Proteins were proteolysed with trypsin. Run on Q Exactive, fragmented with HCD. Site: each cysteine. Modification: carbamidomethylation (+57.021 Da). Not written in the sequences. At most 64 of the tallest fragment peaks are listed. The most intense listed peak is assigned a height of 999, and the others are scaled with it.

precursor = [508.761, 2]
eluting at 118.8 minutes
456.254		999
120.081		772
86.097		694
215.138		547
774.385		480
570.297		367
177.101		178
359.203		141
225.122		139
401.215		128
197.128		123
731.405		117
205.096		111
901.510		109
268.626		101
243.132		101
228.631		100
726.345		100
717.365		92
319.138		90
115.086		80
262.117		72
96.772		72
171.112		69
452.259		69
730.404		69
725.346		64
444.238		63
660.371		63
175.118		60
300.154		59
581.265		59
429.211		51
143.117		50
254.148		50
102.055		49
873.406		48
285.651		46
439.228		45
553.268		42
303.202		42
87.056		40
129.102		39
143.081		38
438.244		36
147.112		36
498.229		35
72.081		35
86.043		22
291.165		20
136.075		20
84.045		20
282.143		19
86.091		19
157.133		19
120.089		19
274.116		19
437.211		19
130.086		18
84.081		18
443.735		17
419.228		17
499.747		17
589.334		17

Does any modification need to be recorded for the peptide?
No, none to report.

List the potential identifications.
1) ELGFNPPSR (very strong, 99%)

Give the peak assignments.
456.25 = y4, 120.08 = Imm-F, 86.10 = Imm-L/I, 215.14 = a2, 774.39 = y7, 570.30 = y5, 177.10 = int GF-CO, 359.20 = y3, 225.12 = b2-H2O, 205.10 = int GF, 243.13 = b2, 228.63 = y4 2+, 717.37 = y6, 319.14 = int GFN, 262.12 = int FN, 171.11 = int LG, 444.24 = y8 2+, 175.12 = y1, 300.15 = b3, 429.21 = b4-H2O, 143.12 = int LG-CO, 102.06 = a1, 285.65 = y5 2+, 439.23 = y4-NH3, 553.27 = y5-NH3, 87.06 = Imm-N, 438.24 = y4-H2O, 84.05 = Imm-E-H2O, 282.14 = b3-H2O

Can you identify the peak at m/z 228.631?
Peak at m/z 228.631, assigned y4 2+: the last 4 residues (PPSR), charge 2+.

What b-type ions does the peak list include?
b2 and b3.

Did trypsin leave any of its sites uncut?
No.